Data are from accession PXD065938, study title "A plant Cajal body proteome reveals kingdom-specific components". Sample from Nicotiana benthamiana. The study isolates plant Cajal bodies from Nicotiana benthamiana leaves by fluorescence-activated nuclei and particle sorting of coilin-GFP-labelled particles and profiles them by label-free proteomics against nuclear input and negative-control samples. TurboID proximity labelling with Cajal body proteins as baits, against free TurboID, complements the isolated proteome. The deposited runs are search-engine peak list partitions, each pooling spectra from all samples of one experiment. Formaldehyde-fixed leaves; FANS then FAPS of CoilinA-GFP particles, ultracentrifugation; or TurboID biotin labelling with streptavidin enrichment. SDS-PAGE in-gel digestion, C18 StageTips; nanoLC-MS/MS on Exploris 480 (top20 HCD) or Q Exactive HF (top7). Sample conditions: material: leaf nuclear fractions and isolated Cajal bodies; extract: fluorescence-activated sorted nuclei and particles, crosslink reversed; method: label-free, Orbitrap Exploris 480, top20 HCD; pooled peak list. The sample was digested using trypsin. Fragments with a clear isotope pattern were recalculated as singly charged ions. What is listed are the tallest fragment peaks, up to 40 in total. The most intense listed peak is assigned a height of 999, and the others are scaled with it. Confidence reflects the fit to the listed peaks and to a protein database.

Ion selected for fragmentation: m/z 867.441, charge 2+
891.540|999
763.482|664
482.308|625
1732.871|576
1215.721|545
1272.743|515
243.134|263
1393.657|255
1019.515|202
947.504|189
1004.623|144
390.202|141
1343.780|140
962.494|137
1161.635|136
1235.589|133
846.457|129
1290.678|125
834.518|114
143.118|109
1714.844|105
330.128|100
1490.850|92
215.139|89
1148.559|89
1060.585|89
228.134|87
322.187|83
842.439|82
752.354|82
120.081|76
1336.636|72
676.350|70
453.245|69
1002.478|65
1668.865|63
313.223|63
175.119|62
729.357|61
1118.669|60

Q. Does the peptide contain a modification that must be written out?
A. No modification to report.

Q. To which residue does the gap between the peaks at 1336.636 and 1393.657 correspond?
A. Taking the difference yields 57.021, in agreement with glycine (G), residue mass 57.021.

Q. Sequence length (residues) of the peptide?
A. The peptide is 17 residues long.

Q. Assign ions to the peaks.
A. 175.119 [y1]; 322.187 [y2]; 752.354 [y6]; 962.494 [y8]; 1019.515 [y9]; 1148.559 [y10]; 1235.589 [y11]; 1336.636 [y12]; 1393.657 [y13]; 228.134 [b3]; 143.118 [a2]; 120.081 [Imm-F]

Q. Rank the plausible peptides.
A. GIGIGTSEGPISLDDFR, 0.99

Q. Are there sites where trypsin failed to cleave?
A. It has none.

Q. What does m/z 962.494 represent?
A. The identity of the m/z 962.494 peak is y8: the last 8 residues (PISLDDFR), charge 1+.